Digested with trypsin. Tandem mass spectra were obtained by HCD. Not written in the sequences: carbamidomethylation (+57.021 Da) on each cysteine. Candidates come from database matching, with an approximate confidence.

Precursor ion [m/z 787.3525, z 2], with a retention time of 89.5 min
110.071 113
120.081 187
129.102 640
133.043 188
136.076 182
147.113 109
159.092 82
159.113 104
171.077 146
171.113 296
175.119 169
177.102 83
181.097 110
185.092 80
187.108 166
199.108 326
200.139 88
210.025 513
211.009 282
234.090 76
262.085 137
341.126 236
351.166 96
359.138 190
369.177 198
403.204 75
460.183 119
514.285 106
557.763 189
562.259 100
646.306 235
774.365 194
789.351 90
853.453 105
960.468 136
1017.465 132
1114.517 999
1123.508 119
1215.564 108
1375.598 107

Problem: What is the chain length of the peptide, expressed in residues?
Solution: 13 residues.

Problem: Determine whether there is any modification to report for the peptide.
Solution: None to report.

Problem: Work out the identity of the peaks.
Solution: y1 +R = 175.119; y3 +NN = 403.204; y5 +GW = 646.306; y6 +Q = 774.365; y8 +GW = 1017.465; y9 +P = 1114.517; y9^2 = 557.763; y10 +T = 1215.564; y11 +C = 1375.598; b2 +PT = 199.108; b3 +C = 359.138; b4 +T = 460.183; b2-H2O = 181.097; b3-H2O = 341.126; a2 = 171.113; int TC-CO = 234.090; int TC = 262.085; imm(C(cam)) = 133.043; imm(W) = 159.092

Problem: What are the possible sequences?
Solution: PTCTPGWQGWNNR
Confidence: 99%
Other contenders: none

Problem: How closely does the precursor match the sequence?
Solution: Calculated m/z 787.3519 implies an error of +0.8 ppm.

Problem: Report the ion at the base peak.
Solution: You are looking at y9 at m/z 1114.517, which corresponds to the last 9 residues (PGWQGWNNR), charge 1+.

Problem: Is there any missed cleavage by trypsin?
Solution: It has none.

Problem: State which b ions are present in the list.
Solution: b2, b3 and b4.